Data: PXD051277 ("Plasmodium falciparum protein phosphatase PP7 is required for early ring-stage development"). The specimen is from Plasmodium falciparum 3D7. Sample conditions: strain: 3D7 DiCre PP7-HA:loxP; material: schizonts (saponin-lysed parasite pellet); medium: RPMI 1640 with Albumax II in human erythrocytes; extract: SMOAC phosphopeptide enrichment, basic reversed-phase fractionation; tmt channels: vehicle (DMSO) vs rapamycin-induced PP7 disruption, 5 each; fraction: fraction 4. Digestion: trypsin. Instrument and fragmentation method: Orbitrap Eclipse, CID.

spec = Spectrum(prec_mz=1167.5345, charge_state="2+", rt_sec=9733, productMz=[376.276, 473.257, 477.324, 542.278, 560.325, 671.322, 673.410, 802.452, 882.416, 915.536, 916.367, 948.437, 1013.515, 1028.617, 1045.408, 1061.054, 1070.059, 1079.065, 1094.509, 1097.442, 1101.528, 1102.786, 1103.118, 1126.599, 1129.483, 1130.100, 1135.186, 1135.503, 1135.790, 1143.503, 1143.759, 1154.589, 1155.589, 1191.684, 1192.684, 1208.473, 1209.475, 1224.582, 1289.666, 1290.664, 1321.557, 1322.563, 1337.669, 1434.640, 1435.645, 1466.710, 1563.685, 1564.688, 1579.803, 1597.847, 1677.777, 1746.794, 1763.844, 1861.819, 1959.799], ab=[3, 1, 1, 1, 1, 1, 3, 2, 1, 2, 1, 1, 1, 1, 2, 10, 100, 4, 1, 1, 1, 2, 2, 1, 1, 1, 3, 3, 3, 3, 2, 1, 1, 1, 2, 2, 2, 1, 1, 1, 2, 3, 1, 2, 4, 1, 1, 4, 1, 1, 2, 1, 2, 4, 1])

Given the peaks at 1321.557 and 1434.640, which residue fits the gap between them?
Gap of 113.083 observed, consistent with residue mass 113.084 for leucine or isoleucine (L/I).

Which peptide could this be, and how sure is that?
[+229.1629]-NES[+79.9663]EFEYLLELS[+79.9663]DK[+229.1629]
Conf.: almost certain, 99%

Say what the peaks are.
* 1861.819 = y12
* 376.276 = y1
* 1322.563 = b8 isotope
* 673.410 = y4-H3PO4
* 1045.408 = b6
* 1763.844 = y12-H3PO4
* 802.452 = y5-H3PO4
* 1321.557 = b8
* 1677.777 = y11-NH3
* 1208.473 = b7
* 1209.475 = b7 isotope
* 915.536 = y6-H3PO4
* 1192.684 = y8-H3PO4 isotope
* 1434.640 = b9
* 1563.685 = b10
* 671.322 = b4-H3PO4
* 1191.684 = y8-H3PO4
* 1290.664 = y8 isotope
* 882.416 = y5-H2O
* 1013.515 = y6
* 1289.666 = y8
* 560.325 = y3-H3PO4
* 542.278 = b3-H3PO4
* 473.257 = b2
* 1126.599 = y7
* 916.367 = b5
* 1028.617 = y7-H3PO4

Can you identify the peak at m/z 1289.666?
The identity of the m/z 1289.666 peak is y8: the last 8 residues (YLLELSDK), charge 1+.

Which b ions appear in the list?
b2, b5, b6, b7, b8, b9 and b10.

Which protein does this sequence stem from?
AP2 domain transcription factor AP2-O, putative (PF3D7_1143100, Q8IHT5), residues 1339 to 1352.